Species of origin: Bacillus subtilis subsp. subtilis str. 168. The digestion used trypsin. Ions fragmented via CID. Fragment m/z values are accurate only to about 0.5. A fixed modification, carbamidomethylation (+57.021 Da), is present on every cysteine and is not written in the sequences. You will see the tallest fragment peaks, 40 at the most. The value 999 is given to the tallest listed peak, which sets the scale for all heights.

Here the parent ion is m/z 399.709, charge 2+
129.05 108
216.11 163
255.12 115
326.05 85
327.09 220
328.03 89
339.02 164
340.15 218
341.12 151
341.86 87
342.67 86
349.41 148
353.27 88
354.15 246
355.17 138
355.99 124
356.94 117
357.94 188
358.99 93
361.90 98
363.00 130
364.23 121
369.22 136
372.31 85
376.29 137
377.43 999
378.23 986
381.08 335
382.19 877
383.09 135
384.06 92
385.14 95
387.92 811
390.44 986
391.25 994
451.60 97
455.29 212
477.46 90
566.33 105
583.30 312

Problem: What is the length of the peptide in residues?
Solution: Its length is 7 residues.

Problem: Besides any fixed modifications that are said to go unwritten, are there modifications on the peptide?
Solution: None.

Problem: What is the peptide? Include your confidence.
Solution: TNQTVVH
Posterior probability: 98%
Other contenders: -

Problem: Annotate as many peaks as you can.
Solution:
216.11  b2
255.12  y2
326.05  b3-18
327.09  b3-17
349.41  y6^2
354.15  y3
390.44  precursor-18^2
455.29  y4
566.33  y5-17
583.30  y5

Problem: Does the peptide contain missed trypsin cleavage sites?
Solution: The peptide contains none.

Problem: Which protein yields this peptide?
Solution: Large ribosomal subunit protein uL30 (rpmD, P19947), residues 31 to 37.

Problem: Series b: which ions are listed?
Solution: b2.

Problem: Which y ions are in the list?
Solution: y2, y3, y4, y5 and y6.